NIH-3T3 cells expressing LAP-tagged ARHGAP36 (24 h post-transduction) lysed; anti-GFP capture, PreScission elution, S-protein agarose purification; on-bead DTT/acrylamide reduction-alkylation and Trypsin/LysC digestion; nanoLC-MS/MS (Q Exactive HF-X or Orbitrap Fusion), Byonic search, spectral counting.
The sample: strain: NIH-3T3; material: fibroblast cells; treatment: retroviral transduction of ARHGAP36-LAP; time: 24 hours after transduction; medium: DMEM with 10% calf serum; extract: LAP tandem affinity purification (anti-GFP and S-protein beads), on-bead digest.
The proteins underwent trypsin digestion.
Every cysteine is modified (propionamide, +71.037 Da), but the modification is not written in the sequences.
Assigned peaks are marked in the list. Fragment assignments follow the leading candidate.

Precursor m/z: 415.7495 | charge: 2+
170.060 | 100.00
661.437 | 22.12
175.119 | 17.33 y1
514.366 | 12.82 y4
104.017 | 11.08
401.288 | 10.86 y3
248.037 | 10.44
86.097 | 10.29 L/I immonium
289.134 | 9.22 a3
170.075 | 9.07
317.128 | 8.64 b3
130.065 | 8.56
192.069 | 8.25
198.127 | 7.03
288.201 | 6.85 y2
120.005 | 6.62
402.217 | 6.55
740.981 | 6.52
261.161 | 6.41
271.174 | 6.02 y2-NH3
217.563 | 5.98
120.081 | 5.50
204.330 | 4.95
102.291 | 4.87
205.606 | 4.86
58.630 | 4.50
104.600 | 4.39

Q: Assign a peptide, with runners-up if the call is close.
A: ACAILIR
Reliability: probable, 85%
Not ruled out: NNSLILR picked at isotope +1 (outside chance, 10%)
The fragments do not clearly separate these candidates.

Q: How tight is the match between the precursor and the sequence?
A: The calculated m/z equals 415.7495; accordingly, the error equals +0.1 ppm.

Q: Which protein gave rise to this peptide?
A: Microtubule-actin cross-linking factor 1, isoforms 1/2/3/4 (Macf1, Q9QXZ0), residues 1805 to 1811.